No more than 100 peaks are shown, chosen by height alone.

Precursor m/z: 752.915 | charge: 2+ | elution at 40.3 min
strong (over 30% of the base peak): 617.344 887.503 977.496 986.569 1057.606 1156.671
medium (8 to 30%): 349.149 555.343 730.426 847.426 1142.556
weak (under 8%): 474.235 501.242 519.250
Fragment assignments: {"1057.606": "y9", "617.344": "y5", "1156.671": "y10", "730.426": "y6", "349.149": "b4"}
Candidates:
#1 GSGFVVVEIPFTPR, probability 90%
Mods: none
Chemical formula: C71H109N17O19
Explained intensity: 52%
Measured neutral mass: 1503.815 Da

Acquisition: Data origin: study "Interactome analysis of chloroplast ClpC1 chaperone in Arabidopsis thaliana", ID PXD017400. The sample originates from Arabidopsis thaliana. Recorded for this sample: material: rosette leaf, StrepTactin affinity eluate. The protease used was trypsin. Instrument used: Q Exactive.